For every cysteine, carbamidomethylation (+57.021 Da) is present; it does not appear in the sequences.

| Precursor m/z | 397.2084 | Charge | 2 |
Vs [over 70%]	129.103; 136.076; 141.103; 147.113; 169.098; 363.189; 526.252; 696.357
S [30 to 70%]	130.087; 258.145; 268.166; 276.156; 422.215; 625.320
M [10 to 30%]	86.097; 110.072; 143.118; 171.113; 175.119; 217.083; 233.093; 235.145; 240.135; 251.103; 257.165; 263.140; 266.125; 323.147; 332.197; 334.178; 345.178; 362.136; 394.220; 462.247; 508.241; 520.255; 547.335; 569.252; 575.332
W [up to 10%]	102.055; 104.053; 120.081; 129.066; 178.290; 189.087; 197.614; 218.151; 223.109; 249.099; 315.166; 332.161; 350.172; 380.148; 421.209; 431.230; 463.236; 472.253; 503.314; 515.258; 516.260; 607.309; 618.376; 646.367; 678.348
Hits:
  PAVYSEK (almost certain)
Molecular formula: C36H56N8O12; Precursor error: +0.6 ppm; Cleavages seen: 6 of 6; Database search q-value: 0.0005; Precursor neutral mass: 792.402 Da
Ions assigned: {"102.055": "imm(E)", "129.103": "y1-H2O", "130.087": "y1-NH3", "136.076": "imm(Y)", "141.103": "a2", "143.118": "int(AV-CO)", "147.113": "y1", "169.098": "b2", "171.113": "int(AV)", "189.087": "int(SE-CO)", "217.083": "int(SE)", "223.109": "int(YS-CO)", "233.093": "int(YS-H2O)", "235.145": "int(VY-CO)", "251.103": "int(YS)", "258.145": "y2-H2O", "263.140": "int(VY)", "268.166": "b3", "276.156": "y2", "332.161": "int(VYS-H2O)", "334.178": "int(AVY)", "345.178": "y3-H2O", "350.172": "int(VYS)", "362.136": "int(YSE-H2O)", "363.189": "y3", "380.148": "int(YSE)", "421.209": "int(AVYS)", "431.230": "b4", "508.241": "y4-H2O", "526.252": "y4", "607.309": "y5-H2O", "625.320": "y5", "678.348": "y6-H2O", "696.357": "y6"}

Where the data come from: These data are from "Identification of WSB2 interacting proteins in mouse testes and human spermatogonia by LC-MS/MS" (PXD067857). Organisms in this study: Homo sapiens and Mus musculus. The protease used was trypsin. Mass spectrometer used: Orbitrap Fusion Lumos. Processing: isotope clusters collapsed and converted to charge 1; other peaks left as measured.